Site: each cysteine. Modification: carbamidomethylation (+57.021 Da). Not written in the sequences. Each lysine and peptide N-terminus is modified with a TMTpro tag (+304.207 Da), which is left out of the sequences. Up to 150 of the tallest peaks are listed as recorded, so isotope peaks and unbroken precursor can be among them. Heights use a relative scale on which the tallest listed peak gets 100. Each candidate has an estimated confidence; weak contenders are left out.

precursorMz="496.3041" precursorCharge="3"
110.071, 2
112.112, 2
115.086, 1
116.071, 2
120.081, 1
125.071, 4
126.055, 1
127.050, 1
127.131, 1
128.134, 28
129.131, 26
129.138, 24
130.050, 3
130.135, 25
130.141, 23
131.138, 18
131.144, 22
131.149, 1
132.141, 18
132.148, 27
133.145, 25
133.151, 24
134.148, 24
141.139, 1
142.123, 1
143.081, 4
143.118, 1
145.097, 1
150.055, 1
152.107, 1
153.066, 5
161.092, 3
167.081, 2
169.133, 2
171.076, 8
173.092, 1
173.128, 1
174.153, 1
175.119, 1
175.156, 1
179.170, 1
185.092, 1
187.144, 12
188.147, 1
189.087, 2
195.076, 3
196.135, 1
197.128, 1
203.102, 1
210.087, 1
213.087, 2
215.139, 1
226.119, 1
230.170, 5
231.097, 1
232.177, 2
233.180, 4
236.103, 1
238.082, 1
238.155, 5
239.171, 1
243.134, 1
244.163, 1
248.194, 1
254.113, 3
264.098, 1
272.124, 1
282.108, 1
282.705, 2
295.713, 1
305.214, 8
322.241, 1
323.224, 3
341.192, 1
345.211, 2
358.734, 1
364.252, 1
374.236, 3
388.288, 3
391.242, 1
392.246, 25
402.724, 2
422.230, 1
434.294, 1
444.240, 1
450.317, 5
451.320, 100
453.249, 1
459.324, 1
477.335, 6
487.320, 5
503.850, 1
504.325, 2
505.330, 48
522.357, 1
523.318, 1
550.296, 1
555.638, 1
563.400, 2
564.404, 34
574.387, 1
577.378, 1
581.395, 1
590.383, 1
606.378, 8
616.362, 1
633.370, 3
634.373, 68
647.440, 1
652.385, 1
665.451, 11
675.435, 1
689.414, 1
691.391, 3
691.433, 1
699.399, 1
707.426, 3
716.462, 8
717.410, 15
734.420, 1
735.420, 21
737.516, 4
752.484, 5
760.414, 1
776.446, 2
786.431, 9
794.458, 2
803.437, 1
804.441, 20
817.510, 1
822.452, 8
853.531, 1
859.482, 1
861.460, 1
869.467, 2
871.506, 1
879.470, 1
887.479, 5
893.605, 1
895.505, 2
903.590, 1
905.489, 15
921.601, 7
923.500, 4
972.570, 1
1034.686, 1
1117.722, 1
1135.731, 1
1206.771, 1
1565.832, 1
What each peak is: 127.131 [reporter ion]; 128.134 [reporter ion]; 129.131 [reporter ion]; 129.138 [reporter ion]; 130.135 [reporter ion]; 130.141 [reporter ion]; 131.138 [reporter ion]; 131.144 [reporter ion]; 131.149 [reporter ion]; 132.141 [reporter ion]; 132.148 [reporter ion]; 133.145 [reporter ion]; 133.151 [reporter ion]; 134.148 [reporter ion]; 161.092 [int TS-28]; 171.076 [int TS-18]; 187.144 [int TI-28]; 188.147 [int TI-28 iso1]; 189.087 [int TS]; 197.128 [int TI-18]; 203.102 [int ET-28]; 213.087 [int ET-18]; 215.139 [int TI]; 231.097 [int ET]; 243.134 [int LE]; 282.705 [y2^2]; 305.214 [intact tag]; 364.252 [a1]; 392.246 [b1]; 434.294 [y1-17]; 451.320 [y1]; 477.335 [a2]; 487.320 [b2-18]; 505.330 [b2]; 564.404 [y2]; 606.378 [a3]; 616.362 [b3-18]; 634.373 [b3]; 647.440 [y3-18]; 665.451 [y3]; 707.426 [a4]; 717.410 [b4-18]; 735.420 [b4]; 752.484 [y4]; 794.458 [a5]; 804.441 [b5-18]; 822.452 [b5]; 853.531 [y5]; 895.505 [a6]; 905.489 [b6-18]; 923.500 [b6]
Top hit: SLETSTIK 99%
Chemical formula: C53[13C]14H117N11[15N]4O21
Calculated monoisotopic mass: 1485.8900 Da
Error: +0.3 ppm
Explained intensity: 82%
Bond coverage: 7 of 7
Protein match: RAS protein activator like 1 (Rasal1, D3ZHY9)
Location: 166-173
Taxon: Rattus norvegicus

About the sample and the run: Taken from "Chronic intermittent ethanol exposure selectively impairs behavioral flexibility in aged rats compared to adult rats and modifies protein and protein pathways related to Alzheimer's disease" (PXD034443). The biological source of the sample is Rattus norvegicus. Sample conditions: material: hippocampus; time: aged (70 weeks old at start); tmt mix: ethanol gavage and water gavage rats; fraction: 4. Digestion: trypsin. Instrument = Q Exactive HF.